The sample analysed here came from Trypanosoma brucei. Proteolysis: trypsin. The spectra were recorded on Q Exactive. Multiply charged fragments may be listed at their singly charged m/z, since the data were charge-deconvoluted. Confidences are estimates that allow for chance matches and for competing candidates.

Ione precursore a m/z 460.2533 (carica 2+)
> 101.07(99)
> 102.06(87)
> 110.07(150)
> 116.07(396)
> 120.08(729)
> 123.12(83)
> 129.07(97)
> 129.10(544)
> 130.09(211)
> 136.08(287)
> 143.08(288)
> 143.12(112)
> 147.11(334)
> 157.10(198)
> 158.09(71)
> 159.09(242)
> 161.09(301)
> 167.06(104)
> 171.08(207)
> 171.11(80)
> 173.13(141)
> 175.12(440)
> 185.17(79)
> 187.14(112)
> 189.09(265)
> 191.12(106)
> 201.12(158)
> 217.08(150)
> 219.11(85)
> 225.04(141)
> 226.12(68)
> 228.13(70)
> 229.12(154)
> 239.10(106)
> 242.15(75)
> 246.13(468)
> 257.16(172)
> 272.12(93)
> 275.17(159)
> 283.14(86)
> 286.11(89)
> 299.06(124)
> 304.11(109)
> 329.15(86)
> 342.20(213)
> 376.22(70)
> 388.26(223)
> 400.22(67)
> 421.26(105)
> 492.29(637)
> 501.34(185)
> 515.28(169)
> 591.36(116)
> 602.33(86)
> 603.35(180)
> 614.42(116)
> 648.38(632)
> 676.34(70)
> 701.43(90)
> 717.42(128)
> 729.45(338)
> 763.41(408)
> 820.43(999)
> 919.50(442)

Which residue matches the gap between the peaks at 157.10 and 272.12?
The observed gap, 115.02, agrees with the residue mass of aspartate (D), 115.03.

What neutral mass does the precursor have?
Result 918.492 Da; calc: (m/z − 1.00728) × 2.

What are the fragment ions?
175.12 = y1 | 421.26 = y3 | 492.29 = y4 | 591.36 = y5 | 648.38 = y6 | 763.41 = y7 | 820.43 = y8 | 157.10 = b2 | 272.12 = b3 | 329.15 = b4 | 158.09 = y1-NH3 | 257.16 = y2-NH3 | 129.10 = a2 | 919.50 = parent | 228.13 = int. GVA | 120.08 = immonium F

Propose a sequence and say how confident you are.
VGDGVAFVR [confident]

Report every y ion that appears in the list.
y1, y3, y4, y5, y6, y7 and y8.

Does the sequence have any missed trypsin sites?
None.

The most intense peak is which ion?
You are looking at y8 at m/z 820.43, which corresponds to the last 8 residues (GDGVAFVR), charge 1+.

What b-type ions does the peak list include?
b2, b3 and b4.